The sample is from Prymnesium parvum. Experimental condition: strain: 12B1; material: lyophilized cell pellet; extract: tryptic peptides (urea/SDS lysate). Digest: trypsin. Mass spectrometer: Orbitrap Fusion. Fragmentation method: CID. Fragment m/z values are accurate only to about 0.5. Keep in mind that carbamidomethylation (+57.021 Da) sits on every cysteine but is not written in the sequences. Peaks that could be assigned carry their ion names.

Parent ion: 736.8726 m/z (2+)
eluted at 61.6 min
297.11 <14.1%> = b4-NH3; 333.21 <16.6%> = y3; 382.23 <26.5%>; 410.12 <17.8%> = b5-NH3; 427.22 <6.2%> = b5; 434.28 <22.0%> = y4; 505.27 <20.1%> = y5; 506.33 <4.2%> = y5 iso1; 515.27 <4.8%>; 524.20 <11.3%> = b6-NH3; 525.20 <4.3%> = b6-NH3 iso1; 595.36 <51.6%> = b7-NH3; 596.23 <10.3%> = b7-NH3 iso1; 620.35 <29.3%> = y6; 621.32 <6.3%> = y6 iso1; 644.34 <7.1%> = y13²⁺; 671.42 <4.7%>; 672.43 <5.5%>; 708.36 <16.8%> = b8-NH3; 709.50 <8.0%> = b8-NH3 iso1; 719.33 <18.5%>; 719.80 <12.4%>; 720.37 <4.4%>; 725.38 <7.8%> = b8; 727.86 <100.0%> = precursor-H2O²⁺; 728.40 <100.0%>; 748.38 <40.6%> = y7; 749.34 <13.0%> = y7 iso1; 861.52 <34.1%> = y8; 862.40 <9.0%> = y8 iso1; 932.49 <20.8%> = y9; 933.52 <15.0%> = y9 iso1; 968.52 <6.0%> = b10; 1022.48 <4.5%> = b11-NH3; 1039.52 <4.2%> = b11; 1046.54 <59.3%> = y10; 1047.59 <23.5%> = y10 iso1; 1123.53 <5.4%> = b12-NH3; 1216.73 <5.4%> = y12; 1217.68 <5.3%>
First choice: QGAGINALQDATGTR (prob. 99%)
Modified residues: none; Elemental formula: C59H101N21O23; Precursor error: -4.9 ppm; Matched intensity: 77%; Backbone bonds with an ion: 10 of 14; Measured neutral mass: 1471.731 Da; Residues the ladder does not order: Q1-G2, G4-I5, G13-R15